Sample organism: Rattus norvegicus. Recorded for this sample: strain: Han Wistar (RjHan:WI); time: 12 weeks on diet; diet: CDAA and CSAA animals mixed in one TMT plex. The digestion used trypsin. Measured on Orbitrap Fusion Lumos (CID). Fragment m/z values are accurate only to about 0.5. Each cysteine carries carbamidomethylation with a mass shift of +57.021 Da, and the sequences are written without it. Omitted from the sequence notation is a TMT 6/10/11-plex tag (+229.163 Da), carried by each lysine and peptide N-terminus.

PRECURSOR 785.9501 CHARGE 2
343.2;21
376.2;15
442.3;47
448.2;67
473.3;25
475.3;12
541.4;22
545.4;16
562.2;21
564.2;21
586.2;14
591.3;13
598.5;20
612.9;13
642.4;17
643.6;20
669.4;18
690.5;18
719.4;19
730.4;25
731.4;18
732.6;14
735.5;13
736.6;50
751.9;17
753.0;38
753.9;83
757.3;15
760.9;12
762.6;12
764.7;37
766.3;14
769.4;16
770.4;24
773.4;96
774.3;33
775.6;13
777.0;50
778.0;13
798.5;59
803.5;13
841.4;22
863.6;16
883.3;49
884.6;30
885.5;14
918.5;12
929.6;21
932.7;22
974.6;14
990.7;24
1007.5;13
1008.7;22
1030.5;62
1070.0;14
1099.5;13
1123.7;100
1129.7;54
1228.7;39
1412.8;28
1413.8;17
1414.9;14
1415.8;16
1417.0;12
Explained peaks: 448.2 y4, 773.4 y7, 1030.5 y10, 1129.7 y11, 1228.7 y12, 442.3 b2, 541.4 b3, 598.5 b4, 669.4 b5, 798.5 b6, 1008.7 b8, 1123.7 b9, 343.2 b1 or y3-H2O, 777.0 parent-H2O²⁺, 774.3 y7 iso1
Putative IDs:
1) LVVGAEPLDSSVR: near certain, 99%
Modified residues: only the fixed ones; Calculated monoisotopic mass: 1569.8929 Da; Precursor mass error: -4.6 ppm; Share of listed intensity explained: 41%; Backbone bonds with an ion: 8 of 12; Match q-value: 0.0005; Protein match: Haloacid dehalogenase-like hydrolase domain-containing protein 3 (Hdhd3, A6J7V3); Location: 210-222; Measured neutral mass: 1569.886 Da